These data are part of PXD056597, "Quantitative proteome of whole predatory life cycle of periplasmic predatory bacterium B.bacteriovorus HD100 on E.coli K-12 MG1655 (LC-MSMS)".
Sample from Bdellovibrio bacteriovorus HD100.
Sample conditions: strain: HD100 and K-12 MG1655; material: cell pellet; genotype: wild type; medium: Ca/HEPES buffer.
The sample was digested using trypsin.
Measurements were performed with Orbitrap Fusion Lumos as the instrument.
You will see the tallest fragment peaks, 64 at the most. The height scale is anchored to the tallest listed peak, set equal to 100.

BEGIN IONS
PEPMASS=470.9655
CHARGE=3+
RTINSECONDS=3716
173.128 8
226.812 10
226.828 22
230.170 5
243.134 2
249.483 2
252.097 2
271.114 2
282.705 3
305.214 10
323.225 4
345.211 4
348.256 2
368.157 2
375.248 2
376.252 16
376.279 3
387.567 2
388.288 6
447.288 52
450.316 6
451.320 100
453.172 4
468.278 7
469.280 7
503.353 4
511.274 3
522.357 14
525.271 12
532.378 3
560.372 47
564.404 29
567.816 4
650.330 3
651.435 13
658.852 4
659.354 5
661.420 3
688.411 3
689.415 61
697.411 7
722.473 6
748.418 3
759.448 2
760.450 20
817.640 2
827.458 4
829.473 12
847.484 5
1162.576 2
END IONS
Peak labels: y1 +K(+304.21) at 451.320; y2 +L at 564.404; y2++ at 282.705; y3 +S at 651.435; y4 +A at 722.473; b1 +(+304.21)-A at 376.252; b2 +A at 447.288; b3 +L at 560.372; b4 +E at 689.415; b5 +A at 760.450; b6 +S at 847.484; b6-H2O at 829.473; a1 at 348.256; a3 at 532.378; a4 at 661.420; internal LE at 243.134; cleaved tag at 305.214
Peptide candidates:
1. (+304.21)-AALEASLK(+304.21), probability 0.99
Modifications: a TMTpro tag on the N-terminus and a TMTpro tag on K8 | Explained intensity: 70% | Bonds covered: 7 of 7 | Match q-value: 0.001 | Protein: Large Ala/Glu-rich protein (Bd1169, Q6MNR9) | Organism: Bdellovibrio bacteriovorus | Stretches of unproven order: none